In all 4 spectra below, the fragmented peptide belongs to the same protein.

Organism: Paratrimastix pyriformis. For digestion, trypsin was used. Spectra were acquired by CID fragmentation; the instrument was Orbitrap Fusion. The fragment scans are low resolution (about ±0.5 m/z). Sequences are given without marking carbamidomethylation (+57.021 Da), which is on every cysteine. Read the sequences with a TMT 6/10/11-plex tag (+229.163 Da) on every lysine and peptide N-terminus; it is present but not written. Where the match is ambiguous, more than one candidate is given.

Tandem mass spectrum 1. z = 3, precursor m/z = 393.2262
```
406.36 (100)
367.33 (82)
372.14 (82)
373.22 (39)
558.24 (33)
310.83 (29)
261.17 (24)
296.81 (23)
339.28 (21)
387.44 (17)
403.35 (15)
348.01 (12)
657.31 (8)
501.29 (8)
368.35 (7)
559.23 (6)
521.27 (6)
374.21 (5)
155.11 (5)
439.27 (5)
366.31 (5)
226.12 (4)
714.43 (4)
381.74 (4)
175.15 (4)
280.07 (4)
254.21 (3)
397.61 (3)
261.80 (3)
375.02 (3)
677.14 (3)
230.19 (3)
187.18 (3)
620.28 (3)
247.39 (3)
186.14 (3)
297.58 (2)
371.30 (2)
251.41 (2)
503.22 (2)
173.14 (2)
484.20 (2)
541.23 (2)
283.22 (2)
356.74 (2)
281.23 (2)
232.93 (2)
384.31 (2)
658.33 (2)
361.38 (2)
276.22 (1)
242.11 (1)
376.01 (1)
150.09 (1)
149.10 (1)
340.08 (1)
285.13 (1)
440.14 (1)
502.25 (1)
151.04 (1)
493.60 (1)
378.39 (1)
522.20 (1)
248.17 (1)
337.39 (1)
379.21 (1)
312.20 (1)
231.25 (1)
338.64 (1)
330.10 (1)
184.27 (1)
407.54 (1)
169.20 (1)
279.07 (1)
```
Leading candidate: HPGVGQPTR (99%)
What each peak is:
ion	m/z
y1	175.15
y3++	187.18
b3++	261.17
b4++	310.83
a1 or b5++	339.28
b1	367.33
b1 iso1	368.35
y3	373.22
y3 iso1	374.21
precursor-H2O+++	387.44
b6++	403.35
y8++	406.36
y4	501.29
y4 iso1	502.25
b3	521.27
b3 iso1	522.20
y5	558.24
y5 iso1	559.23
b4	620.28
y6	657.31
y6 iso1	658.33
y7	714.43

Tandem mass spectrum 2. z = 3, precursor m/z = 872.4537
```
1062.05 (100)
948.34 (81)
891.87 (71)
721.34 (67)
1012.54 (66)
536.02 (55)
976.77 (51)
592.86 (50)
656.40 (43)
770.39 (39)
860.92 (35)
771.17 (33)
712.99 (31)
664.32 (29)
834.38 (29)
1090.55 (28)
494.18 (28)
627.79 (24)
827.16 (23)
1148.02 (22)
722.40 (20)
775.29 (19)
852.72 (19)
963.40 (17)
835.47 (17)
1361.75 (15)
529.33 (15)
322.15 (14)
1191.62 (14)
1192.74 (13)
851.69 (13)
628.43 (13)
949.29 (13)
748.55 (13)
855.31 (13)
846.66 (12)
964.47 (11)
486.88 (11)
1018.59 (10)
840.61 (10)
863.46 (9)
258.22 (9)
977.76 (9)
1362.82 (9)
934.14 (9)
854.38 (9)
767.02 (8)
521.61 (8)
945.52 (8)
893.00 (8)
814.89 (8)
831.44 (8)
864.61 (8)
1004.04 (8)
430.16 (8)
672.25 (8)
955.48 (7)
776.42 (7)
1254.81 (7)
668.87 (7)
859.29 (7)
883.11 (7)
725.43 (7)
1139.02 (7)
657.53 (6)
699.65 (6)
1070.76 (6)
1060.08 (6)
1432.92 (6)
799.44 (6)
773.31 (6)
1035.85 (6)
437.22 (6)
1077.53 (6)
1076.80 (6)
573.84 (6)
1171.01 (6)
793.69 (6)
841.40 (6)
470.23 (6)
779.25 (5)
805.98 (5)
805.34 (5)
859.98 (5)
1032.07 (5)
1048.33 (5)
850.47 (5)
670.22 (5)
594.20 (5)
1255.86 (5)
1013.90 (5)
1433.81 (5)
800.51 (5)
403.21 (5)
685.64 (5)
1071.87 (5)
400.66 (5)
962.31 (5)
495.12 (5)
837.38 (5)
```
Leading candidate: AAHYQGNVLAGLDLELGAVGDM[+15.9949]R (99%)
What each peak is:
ion	m/z
y2	322.15
b5++	400.66
y3	437.22
y4	494.18
y4 iso1	495.12
b8++	536.02
b10++	627.79
b11++	656.40
y6	664.32
b12++	712.99
y7	721.34
y7 iso1	722.40
b13++	770.39
y15++	773.31
b14++	827.16
y8	834.38
y8 iso1	835.47
b15++	891.87
b16++	948.34
y9	963.40
y9 iso1	964.47
b17++	976.77
b18++	1012.54
b19++	1062.05
b20++	1090.55
b21++	1148.02
y11	1191.62
y11 iso1	1192.74
y13	1361.75
y13 iso1	1362.82

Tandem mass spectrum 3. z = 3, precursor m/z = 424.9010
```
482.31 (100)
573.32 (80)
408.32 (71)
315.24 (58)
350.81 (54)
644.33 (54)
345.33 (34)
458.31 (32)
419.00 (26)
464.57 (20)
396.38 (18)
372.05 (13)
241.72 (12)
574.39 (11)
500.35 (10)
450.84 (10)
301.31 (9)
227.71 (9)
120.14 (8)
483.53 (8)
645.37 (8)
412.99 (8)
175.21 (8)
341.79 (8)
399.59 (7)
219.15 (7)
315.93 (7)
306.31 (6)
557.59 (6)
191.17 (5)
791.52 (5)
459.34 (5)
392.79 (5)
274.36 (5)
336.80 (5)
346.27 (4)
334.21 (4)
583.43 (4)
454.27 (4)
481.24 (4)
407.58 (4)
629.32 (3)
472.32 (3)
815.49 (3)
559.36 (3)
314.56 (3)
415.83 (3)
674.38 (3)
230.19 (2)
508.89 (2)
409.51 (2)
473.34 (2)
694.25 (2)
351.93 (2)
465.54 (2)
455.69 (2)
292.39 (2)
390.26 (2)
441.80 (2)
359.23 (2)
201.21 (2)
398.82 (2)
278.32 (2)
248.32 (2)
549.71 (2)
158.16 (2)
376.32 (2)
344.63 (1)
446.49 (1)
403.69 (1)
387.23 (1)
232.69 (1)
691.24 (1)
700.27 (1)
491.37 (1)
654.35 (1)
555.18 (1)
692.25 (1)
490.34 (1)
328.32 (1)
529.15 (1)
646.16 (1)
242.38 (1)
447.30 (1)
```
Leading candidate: DHFADIAVR (99%)
What each peak is:
ion	m/z
immonium F	120.14
y1	175.21
b2++	241.72
y2	274.36
b3++	315.24
y3 or b1	345.33
b4++	350.81
y7++	396.38
b5++	408.32
precursor-H2O+++	419.00
a2	454.27
y4	458.31
y4 iso1	459.34
y8++ or b6++	464.57
b2	482.31
b7++	500.35
y5	573.32
y5 iso1	574.39
b3	629.32
y6	644.33
y6 iso1	645.37
y7	791.52
b5	815.49

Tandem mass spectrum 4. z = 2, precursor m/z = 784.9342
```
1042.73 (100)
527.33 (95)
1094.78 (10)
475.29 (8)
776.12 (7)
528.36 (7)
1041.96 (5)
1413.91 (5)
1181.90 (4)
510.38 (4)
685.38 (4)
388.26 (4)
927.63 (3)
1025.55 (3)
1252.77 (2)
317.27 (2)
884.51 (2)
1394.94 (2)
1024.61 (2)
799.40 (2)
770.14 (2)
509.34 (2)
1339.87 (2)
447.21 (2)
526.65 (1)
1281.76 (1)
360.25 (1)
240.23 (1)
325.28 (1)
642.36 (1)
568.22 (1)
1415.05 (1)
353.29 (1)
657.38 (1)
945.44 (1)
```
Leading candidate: SASPINQDPAALR (99%)
What each peak is:
ion	m/z
b1	317.27
a2	360.25
b2	388.26
b3	475.29
y5-NH3	510.38
y5	527.33
y5 iso1	528.36
b5	685.38
precursor-H2O++	776.12
b6	799.40
y8	884.51
b7	927.63
b8-H2O	1024.61
b8-NH3	1025.55
b8	1042.73
y10	1094.78
y11	1181.90
y12	1252.77
b11	1281.76
b12	1394.94

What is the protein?
CCT-beta (PAPYR_4665, A0ABQ8UPV6).

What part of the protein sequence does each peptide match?
SASPINQDPAALR (138-150), DHFADIAVR (171-179), HPGVGQPTR (217-225), AAHYQGNVLAGLDLELGAVGDMR (461-483).

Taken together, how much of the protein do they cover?
The peptides include 54 of the 529 residues of the protein (10%).